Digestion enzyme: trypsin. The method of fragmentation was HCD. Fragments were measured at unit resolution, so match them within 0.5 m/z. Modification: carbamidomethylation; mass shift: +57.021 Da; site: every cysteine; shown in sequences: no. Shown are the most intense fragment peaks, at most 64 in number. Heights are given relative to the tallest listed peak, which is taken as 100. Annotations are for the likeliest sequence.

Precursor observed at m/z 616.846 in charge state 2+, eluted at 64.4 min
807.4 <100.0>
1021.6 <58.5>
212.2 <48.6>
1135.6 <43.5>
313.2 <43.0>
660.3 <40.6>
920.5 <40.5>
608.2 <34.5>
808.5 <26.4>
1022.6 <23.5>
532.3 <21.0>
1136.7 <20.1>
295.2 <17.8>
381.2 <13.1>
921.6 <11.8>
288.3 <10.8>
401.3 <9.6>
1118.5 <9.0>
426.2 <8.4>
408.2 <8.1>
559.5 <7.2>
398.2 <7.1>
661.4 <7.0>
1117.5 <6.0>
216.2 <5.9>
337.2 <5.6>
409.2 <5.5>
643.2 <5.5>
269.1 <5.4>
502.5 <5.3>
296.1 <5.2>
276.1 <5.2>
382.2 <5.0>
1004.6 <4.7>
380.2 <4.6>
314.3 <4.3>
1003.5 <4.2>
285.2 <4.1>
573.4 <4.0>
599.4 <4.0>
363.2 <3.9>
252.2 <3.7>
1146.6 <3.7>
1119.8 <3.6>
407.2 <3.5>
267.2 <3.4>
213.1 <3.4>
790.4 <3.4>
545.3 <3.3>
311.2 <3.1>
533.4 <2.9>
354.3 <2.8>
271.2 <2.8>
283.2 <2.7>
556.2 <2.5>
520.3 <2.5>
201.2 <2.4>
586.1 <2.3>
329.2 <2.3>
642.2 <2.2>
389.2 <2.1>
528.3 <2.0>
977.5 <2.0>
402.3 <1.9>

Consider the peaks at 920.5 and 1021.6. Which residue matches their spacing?
It works out to 101.1, which fits threonine (T) (residue mass 101.0).

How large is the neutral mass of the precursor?
Multiplying (m/z − 1.00728) by 2 gives a neutral mass of 1231.677 Da.

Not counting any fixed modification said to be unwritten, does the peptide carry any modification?
No reportable modification.

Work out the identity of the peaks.
- 288.3: y2 +LR
- 401.3: y3 +L
- 532.3: y4 +M
- 660.3: y5 +Q
- 807.4: y6 +F
- 920.5: y7 +L
- 1021.6: y8 +T
- 1135.6: y9 +N
- 212.2: b2 +PN
- 313.2: b3 +T
- 426.2: b4 +L
- 573.4: b5 +F
- 271.2: y2-NH3
- 643.2: y5-NH3
- 790.4: y6-NH3
- 1003.5: y8-H2O
- 1004.6: y8-NH3
- 1117.5: y9-H2O
- 1118.5: y9-NH3
- 295.2: b3-H2O
- 408.2: b4-H2O
- 556.2: b5-NH3
- 285.2: a3
- 398.2: a4
- 545.3: a5
- 608.2: p-H2O 2+
- 402.3: y3 M+1
- 533.4: y4 M+1
- 661.4: y5 M+1
- 808.5: y6 M+1
- 921.6: y7 M+1
- 1022.6: y8 M+1
- 1136.7: y9 M+1

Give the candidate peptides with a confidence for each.
  PNTLFQMLLR - confident